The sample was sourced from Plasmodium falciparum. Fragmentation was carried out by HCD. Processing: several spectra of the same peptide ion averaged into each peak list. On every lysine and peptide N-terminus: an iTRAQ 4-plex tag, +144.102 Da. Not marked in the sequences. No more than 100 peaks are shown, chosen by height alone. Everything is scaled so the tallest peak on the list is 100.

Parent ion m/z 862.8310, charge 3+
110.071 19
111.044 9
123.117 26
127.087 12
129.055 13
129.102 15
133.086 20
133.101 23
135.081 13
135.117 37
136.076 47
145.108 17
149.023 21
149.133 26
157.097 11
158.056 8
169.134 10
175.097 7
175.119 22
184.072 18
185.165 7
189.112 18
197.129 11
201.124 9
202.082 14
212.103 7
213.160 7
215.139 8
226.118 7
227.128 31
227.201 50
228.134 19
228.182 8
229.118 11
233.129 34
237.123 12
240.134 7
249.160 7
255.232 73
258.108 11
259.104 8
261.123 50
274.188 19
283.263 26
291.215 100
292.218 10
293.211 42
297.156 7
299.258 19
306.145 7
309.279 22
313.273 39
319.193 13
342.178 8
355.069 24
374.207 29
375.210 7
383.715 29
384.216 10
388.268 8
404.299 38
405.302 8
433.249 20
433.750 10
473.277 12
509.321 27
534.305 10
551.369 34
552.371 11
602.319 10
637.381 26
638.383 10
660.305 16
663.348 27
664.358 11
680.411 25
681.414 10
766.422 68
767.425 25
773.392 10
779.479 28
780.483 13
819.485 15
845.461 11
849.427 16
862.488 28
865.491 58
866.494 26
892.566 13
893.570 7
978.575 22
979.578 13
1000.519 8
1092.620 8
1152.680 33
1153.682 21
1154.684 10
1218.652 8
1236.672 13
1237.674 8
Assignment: GPPIQEVINSGVVPYIVEFLK, probability 99%
Modified residues: only the fixed ones
Calculated mass: 2585.4712 Da
Cleavages seen: 14 of 20
Fragment assignments:
136.076  immonium Y
145.108  cleaved tag
259.104  int. NSG
274.188  y1-NH3
291.215  y1
292.218  y1 iso1
374.207  int. PYI
375.210  int. PYI iso1
404.299  y2
405.302  y2 iso1
473.277  int. VPYI
509.321  b4
551.369  y3
552.371  y3 iso1
602.319  int. PYIVE
637.381  b5
638.383  b5 iso1
664.358  int. PPIQEV
680.411  y4
681.414  y4 iso1
766.422  b6
767.425  b6 iso1
779.479  y5
780.483  y5 iso1
865.491  b7
866.494  b7 iso1
892.566  y6
893.570  y6 iso1
978.575  b8
979.578  b8 iso1
1092.620  b9
1152.680  y8
1153.682  y8 iso1
1154.684  y8 iso2
1218.652  b11-H2O
1236.672  b11
1237.674  b11 iso1